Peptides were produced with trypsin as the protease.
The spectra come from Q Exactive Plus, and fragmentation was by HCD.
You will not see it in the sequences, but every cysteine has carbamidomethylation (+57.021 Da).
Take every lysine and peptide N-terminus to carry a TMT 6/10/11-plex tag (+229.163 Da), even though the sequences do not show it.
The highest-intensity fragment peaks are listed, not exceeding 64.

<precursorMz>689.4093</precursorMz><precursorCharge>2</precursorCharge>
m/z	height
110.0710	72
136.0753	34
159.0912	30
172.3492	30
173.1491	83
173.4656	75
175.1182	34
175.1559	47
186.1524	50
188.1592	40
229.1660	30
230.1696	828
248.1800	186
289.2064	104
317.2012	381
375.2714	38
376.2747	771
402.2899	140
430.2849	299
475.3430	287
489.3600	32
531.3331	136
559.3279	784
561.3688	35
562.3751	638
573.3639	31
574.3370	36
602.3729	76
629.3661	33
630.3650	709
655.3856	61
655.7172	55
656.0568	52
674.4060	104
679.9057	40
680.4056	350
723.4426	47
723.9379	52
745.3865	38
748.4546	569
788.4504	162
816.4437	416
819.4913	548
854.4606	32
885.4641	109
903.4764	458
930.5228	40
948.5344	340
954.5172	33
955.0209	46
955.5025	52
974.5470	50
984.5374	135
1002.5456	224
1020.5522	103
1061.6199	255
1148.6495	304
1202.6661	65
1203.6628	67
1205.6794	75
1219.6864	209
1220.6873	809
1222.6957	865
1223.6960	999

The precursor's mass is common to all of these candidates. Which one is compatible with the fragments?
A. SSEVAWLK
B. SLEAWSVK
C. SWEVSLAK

B
A count of matched b and y ions gives 5 for A, 14 for B and 4 for C.

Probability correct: 99%
Identified fragments:
159.0912  imm W
230.1696  tag ion
289.2064  a1
317.2012  b1
376.2747  y1
402.2899  a2
430.2849  b2
475.3430  y2
531.3331  a3
559.3279  b3
562.3751  y3
602.3729  a4
630.3650  b4
680.4056  precursor-H2O^2+
748.4546  y4
788.4504  a5
816.4437  b5
819.4913  y5
885.4641  b6-H2O
903.4764  b6
930.5228  y6-H2O
948.5344  y6
974.5470  a7
984.5374  b7-H2O
1002.5456  b7
1061.6199  y7